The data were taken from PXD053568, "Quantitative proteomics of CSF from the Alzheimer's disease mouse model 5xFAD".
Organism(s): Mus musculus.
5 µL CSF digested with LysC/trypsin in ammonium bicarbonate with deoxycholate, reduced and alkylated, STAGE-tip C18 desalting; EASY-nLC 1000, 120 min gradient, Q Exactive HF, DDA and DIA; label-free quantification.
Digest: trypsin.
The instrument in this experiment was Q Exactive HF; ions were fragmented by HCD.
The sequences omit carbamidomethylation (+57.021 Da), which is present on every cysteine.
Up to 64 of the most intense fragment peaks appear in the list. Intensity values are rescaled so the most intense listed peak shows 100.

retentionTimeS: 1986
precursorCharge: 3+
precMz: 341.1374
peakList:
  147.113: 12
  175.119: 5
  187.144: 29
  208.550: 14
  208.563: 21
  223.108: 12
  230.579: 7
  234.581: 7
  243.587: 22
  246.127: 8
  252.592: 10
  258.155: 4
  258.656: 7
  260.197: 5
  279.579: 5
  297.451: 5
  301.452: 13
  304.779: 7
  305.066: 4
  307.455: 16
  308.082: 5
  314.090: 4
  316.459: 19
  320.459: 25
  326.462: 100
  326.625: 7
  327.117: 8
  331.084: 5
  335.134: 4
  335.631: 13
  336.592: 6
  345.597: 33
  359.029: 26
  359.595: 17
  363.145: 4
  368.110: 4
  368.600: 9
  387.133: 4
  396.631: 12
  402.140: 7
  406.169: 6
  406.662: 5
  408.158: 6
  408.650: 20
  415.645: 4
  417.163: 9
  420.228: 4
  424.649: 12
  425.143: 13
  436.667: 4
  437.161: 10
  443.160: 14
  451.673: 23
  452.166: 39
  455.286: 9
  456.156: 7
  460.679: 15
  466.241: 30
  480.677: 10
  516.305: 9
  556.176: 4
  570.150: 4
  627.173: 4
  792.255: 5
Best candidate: TSYPDCIK, carrying a calcium ion in place of two protons (+37.947 Da) at an undetermined site [0.90]
Neutral mass: 1020.390 Da
Fragment annotation: 147.113 = y1; 260.197 = y2; 420.228 = y3; 335.631 = y5 2+; 417.163 = y6 2+; 460.679 = y7 2+; 307.455 = y7 3+; 556.176 = y4-NH3; 326.625 = y5-H2O 2+; 327.117 = y5-NH3 2+; 408.158 = y6-H2O 2+; 408.650 = y6-NH3 2+; 451.673 = y7-H2O 2+; 452.166 = y7-NH3 2+; 335.134 = precursor-H2O 3+